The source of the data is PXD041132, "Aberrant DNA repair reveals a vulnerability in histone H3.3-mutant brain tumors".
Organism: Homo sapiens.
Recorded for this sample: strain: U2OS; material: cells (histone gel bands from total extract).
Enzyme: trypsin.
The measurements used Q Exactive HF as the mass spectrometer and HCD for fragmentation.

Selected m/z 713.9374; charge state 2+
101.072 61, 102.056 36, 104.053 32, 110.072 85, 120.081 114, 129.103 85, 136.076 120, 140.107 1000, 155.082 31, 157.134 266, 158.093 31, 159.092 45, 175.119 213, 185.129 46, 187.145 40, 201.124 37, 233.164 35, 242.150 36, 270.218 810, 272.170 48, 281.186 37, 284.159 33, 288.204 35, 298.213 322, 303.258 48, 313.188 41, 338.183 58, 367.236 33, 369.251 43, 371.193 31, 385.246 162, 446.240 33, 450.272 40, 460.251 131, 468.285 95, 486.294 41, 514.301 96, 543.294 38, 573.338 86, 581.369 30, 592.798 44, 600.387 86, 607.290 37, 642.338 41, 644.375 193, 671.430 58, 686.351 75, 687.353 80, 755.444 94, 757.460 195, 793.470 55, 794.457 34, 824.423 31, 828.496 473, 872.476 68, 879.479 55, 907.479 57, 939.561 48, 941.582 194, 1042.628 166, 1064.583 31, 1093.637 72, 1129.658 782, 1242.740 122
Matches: {"K(prop)LSTIALALGVER": "highly likely, 85%", "(prop)-KLSTIALALGVER": "less likely, 5%"}
Modifications: propionylation on K1 | Calculated mass: 1425.8555 Da | Error: +3.3 ppm | Bonds covered: 10 of 12 | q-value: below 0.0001
What each peak is (best match):
101.072 61 ?, 102.056 36 immonium E, 104.053 32 ?, 110.072 85 ?, 120.081 114 ?, 129.103 85 ?, 136.076 120 ?, 140.107 1000 ?, 155.082 31 ?, 157.134 266 a1, 158.093 31 y1-NH3, 159.092 45 ?, 175.119 213 y1, 185.129 46 internal-IA, 187.145 40 ?, 201.124 37 internal-LS, 233.164 35 ?, 242.150 36 internal-ALG, 270.218 810 a2, 272.170 48 ?, 281.186 37 b2-NH3, 284.159 33 ?, 288.204 35 ?, 298.213 322 b2, 303.258 48 ?, 313.188 41 ?, 338.183 58 ?, 367.236 33 b3-H2O, 369.251 43 internal-IALA, 371.193 31 ?, 385.246 162 b3, 446.240 33 ?, 450.272 40 ?, 460.251 131 y4, 468.285 95 b4-H2O, 486.294 41 b4, 514.301 96 ?, 543.294 38 ?, 573.338 86 y5, 581.369 30 b5-H2O, 592.798 44 ?, 600.387 86 ?, 607.290 37 ?, 642.338 41 ?, 644.375 193 y6, 671.430 58 ?, 686.351 75 ?, 687.353 80 ?, 755.444 94 ?, 757.460 195 y7, 793.470 55 ?, 794.457 34 ?, 824.423 31 ?, 828.496 473 y8, 872.476 68 ?, 879.479 55 ?, 907.479 57 ?, 939.561 48 ?, 941.582 194 y9, 1042.628 166 y10, 1064.583 31 ?, 1093.637 72 ?, 1129.658 782 y11, 1242.740 122 y12